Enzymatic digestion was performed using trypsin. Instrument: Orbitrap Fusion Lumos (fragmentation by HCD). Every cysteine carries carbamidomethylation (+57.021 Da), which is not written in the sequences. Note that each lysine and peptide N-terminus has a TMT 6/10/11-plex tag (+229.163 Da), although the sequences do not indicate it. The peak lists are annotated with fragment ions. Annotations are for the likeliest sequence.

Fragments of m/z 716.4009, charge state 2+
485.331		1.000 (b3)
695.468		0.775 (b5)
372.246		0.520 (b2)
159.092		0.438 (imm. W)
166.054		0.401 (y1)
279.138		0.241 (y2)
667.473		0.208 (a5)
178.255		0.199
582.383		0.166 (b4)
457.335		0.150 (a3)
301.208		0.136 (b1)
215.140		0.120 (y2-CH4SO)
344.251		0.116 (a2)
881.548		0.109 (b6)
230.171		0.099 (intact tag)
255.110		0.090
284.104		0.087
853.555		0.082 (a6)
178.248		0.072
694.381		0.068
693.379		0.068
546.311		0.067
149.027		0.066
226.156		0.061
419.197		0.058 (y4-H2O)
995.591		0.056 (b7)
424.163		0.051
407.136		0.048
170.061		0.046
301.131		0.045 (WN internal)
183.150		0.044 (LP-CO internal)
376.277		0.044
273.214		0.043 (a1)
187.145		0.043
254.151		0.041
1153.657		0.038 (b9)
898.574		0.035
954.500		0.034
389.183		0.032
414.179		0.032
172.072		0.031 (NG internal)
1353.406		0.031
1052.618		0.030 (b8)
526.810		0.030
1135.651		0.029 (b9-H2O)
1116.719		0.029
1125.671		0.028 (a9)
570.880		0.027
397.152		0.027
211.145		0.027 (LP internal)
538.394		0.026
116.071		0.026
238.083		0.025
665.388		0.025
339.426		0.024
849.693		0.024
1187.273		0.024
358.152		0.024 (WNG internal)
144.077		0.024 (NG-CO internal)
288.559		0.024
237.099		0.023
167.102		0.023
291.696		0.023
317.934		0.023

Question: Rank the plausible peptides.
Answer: AALPIWNGTLM(ox) (0.99)

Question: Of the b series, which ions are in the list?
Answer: b1, b2, b3, b4, b5, b6, b7, b8 and b9.